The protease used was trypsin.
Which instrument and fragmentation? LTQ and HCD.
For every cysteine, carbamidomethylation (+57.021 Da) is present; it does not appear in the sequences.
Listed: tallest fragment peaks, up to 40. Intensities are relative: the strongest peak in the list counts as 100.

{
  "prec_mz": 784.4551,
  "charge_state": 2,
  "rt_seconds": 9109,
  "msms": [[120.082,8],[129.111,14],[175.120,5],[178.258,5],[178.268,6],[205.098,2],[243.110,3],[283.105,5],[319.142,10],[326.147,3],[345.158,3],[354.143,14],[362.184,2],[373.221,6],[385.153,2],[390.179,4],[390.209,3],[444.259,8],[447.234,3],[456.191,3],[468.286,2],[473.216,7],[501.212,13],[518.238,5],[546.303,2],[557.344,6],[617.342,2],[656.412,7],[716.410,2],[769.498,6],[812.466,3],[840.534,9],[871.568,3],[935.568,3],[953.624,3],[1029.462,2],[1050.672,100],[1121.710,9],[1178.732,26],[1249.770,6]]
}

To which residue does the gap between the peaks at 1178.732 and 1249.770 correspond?
The step is 71.038; alanine (A) has residue mass 71.037 and matches it.

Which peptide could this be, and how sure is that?
FGNAGAPLALVIAPTR (99%)

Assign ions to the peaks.
1050.672 (y10), 1178.732 (y12), 501.212 (b6-NH3), 319.142 (b3), 840.534 (y8), 1121.710 (y11), 120.082 (imm. F), 444.259 (y4), 656.412 (y6), 769.498 (y7), 557.344 (y5), 373.221 (y3), 1249.770 (y13), 175.120 (y1), 518.238 (b6), 390.179 (b4), 243.110 (internal-GNA), 953.624 (y9), 205.098 (b2), 362.184 (a4)

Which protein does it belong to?
ATP-dependent RNA helicase protein (deaD, Q2K875), residues 69 to 84.

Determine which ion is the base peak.
Peak at m/z 1050.672, assigned y10: the last 10 residues (PLALVIAPTR), charge 1+.

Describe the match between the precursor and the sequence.
Compared with the calculated m/z (784.4514), the error amounts to +4.7 ppm.